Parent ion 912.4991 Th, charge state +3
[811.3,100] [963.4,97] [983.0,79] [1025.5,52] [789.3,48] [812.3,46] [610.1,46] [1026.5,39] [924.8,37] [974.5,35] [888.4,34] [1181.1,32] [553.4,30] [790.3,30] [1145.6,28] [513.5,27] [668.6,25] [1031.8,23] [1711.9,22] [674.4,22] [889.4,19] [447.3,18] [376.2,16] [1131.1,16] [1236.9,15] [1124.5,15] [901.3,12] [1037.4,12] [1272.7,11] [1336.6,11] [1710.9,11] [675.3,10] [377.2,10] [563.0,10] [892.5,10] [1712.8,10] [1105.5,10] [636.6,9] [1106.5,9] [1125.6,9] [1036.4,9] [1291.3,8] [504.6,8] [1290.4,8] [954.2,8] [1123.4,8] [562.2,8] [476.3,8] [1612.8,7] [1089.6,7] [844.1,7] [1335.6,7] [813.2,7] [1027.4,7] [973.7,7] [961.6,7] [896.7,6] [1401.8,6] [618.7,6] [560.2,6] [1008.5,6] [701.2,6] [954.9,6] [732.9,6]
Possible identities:
1. [+229.1629]-FVYGDPQSLVEFVHVDNLAK[+229.1629] (very high)
Chemical formula: C122[13C]8H197N27[15N]2O35
Share of listed intensity explained: 68%
Bond coverage: 15 of 19
Observed mass: 2734.475 Da
Order taken from the database: F1-V2, Y3-D5, L9-V10
Labelled peaks:
[811.3,100][b5] [963.4,97][y15^2] [983.0,79][?] [1025.5,52][y7] [789.3,48][y5] [812.3,46][b5 13C] [610.1,46][y14^3] [1026.5,39][y7 13C] [924.8,37][b14^2] [974.5,35][?] [888.4,34][y6] [1181.1,32][b19^2] [553.4,30][?] [790.3,30][y5 13C] [1145.6,28][?] [513.5,27][y7^2] [668.6,25][b10^2] [1031.8,23][b16^2] [1711.9,22][?] [674.4,22][y4] [889.4,19][y6 13C] [447.3,18][y2] [376.2,16][y1] [1131.1,16][y18^2] [1236.9,15][?] [1124.5,15][y8] [901.3,12][?] [1037.4,12][?] [1272.7,11][?] [1336.6,11][?] [1710.9,11][b13] [675.3,10][y4 13C] [377.2,10][?] [563.0,10][y8^2] [892.5,10][?] [1712.8,10][?] [1105.5,10][b8-H2O] [636.6,9][?] [1106.5,9][?] [1125.6,9][y8 13C] [1036.4,9][b7] [1291.3,8][?] [504.6,8][?] [1290.4,8][?] [954.2,8][y15-H2O^2] [1123.4,8][b8] [562.2,8][?] [476.3,8][b2] [1612.8,7][y12] [1089.6,7][?] [844.1,7][?] [1335.6,7][b10] [813.2,7][?] [1027.4,7][?] [973.7,7][?] [961.6,7][?] [896.7,6][?] [1401.8,6][?] [618.7,6][?] [560.2,6][y3] [1008.5,6][?] [701.2,6][y10^2] [954.9,6][?] [732.9,6][b11^2]

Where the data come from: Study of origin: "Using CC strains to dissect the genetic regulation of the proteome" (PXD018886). Taxon: Mus musculus. Conditions of this sample: material: liver; strain: Collaborative Cross inbred strains (mixed); mixed: 10 Collaborative Cross mice of both sexes plus pooled reference channel. Proteolysis was carried out with trypsin. Acquired on Orbitrap Fusion Lumos with CID. Fragments were measured at unit resolution, so match them within 0.5 m/z.